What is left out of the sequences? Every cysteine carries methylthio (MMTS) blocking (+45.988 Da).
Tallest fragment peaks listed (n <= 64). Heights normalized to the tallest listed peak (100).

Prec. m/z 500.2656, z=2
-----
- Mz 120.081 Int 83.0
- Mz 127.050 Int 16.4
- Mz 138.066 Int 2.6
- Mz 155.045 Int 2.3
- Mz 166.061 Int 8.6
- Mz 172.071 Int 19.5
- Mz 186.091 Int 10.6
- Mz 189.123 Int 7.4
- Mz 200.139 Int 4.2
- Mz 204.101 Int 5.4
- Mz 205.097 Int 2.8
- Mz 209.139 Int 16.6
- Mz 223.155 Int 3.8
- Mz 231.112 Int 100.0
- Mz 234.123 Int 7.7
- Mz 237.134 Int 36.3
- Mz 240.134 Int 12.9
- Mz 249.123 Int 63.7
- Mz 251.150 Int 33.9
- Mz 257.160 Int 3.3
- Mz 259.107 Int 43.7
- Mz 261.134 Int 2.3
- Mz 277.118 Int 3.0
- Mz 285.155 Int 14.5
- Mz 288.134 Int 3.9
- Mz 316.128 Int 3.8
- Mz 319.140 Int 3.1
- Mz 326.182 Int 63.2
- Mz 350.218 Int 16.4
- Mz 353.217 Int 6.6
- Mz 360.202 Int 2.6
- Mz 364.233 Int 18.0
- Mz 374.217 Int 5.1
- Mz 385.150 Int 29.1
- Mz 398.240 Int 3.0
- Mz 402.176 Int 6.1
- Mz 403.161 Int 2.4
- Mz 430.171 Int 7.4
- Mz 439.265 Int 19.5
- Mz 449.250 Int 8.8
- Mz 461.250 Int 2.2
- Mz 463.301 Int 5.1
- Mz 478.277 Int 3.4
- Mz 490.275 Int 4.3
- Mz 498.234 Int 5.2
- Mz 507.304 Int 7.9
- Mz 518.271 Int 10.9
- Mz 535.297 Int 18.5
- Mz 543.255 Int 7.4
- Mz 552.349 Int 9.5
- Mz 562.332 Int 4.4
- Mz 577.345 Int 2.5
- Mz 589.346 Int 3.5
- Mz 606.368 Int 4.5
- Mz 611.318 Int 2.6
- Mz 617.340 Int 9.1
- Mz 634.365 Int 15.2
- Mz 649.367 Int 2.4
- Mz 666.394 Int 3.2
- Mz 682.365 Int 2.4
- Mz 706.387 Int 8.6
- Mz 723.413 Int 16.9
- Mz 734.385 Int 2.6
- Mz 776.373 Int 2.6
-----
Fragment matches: 120.081 Imm-F, 189.123 y2, 249.123 a2, 259.107 b2-H2O, 277.118 b2, 285.155 internal GNI, 316.128 b3-H2O, 319.140 internal FGN, 326.182 y3, 350.218 internal IHV, 364.233 internal IIH, 398.240 internal GNII, 430.171 b4-H2O, 439.265 y4, 463.301 internal IIHV, 478.277 internal NIIH, 543.255 b5-H2O, 552.349 y5, 649.367 y6-NH3, 666.394 y6, 706.387 y7-NH3, 723.413 y7
Proposed peptide: EFGNIIHVA - high
Theoretical neutral mass: 998.5185 Da
Mass error: -1.9 ppm
Bond coverage: 6 of 8
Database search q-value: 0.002
Protein: Uncharacterized protein (AXG93_399s1250, A0A176WL04)
Position in protein: 1168-1176
Species: Marchantia polymorpha
Observed mass: 998.517 Da
Termini: one end was not made by the enzyme
Stretches of unproven order: E1-F2, V8-A9

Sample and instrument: The sample material stems from Marchantia polymorpha. Digest: trypsin. Data were collected with HCD fragmentation on Orbitrap Exploris 480.